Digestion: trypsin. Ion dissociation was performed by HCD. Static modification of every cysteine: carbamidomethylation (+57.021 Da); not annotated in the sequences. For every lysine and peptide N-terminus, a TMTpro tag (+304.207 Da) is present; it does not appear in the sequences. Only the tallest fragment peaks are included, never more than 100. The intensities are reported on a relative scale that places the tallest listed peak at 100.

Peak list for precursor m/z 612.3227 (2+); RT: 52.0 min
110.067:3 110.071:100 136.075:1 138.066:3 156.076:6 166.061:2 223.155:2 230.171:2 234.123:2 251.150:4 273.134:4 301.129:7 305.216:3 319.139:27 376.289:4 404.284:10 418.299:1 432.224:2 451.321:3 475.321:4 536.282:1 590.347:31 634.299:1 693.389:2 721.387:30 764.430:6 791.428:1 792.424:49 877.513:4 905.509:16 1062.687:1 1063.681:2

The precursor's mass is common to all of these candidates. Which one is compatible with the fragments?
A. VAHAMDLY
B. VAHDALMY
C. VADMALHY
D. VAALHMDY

Option C.

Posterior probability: 0.99
Labelled peaks:
110.07 Imm-H
136.08 Imm-Y
223.16 int(LH-CO)
251.15 int(LH)
301.13 y2-H2O
305.22 whole tag
319.14 y2
376.29 a1
404.28 b1
432.22 y3
475.32 b2
590.35 b3
634.30 y5
693.39 a4
721.39 b4
764.43 a5
792.42 b5
877.51 a6
905.51 b6